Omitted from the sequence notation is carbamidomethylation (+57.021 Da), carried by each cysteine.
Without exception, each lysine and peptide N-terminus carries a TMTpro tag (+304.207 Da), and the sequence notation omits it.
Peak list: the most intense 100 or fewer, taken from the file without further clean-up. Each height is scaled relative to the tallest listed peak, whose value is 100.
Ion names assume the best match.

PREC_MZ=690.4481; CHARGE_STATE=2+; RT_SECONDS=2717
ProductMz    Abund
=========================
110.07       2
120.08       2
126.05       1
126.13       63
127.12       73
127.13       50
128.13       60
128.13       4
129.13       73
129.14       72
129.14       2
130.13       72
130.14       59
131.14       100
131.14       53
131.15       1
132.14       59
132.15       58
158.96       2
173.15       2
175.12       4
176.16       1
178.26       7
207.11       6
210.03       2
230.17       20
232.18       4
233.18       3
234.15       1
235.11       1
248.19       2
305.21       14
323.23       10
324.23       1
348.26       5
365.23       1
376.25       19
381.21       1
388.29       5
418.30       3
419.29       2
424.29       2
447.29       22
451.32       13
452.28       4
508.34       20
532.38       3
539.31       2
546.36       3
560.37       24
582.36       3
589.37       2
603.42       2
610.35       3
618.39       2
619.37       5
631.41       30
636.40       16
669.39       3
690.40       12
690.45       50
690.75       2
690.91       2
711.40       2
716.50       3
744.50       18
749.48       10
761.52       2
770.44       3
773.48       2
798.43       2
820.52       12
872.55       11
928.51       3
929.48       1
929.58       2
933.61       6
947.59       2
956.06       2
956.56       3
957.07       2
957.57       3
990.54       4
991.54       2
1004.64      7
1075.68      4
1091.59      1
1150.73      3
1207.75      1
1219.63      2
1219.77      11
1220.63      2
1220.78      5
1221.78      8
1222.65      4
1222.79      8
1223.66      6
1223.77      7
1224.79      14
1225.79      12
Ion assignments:
  126.13 reporter ion
  127.12 reporter ion
  127.13 reporter ion
  128.13 reporter ion
  128.13 reporter ion
  129.13 reporter ion
  129.14 reporter ion
  129.14 reporter ion
  130.13 reporter ion
  130.14 reporter ion
  131.14 reporter ion
  131.14 reporter ion
  131.15 reporter ion
  132.14 reporter ion
  132.15 reporter ion
  305.21 cleaved tag
  348.26 a(1)
  376.25 b(1)
  419.29 a(2)
  447.29 b(2)
  451.32 y(1)
  508.34 y(2)
  532.38 a(3)
  560.37 b(3)
  603.42 a(4)
  618.39 y(3)-H2O
  619.37 y(3)-NH3
  631.41 b(4)
  636.40 y(3)
  690.45 p++
  716.50 a(5)
  744.50 b(5)
  749.48 y(4)
  820.52 y(5)
  872.55 b(6)
  929.58 b(7)
  933.61 y(6)
  1004.64 y(7)
Peptide candidates:
1) AALAIQGK [99%]
Modifications: only the fixed ones; Precursor error: +1.7 ppm; Explained intensity: 82%; Backbone bonds with an ion: 7 of 7; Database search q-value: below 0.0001; Protein's organism: Mus musculus; Neutral mass: 1378.882 Da; Order taken from the database: none
Probable co-eluting peptide: FSATSMK (2+), giving b(2) 539.31, y(2) 582.36, b(3) 610.35, y(3) 669.39, b(4) 711.40, y(4) 770.44, b(5) 798.43, y(6) 928.51, b(6) 929.48

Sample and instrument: The sample material stems from Mus musculus. The study asks how mutant CHCHD10 drives metabolic rewiring and the mitochondrial integrated stress response in the heart before bioenergetic failure. Heart tissue from CHCHD10 knock-in mutant mice and wild-type controls was profiled by proteomics. Conditions of this sample: material: heart. Digest: trypsin. Run on Orbitrap Fusion Lumos, fragmented with HCD.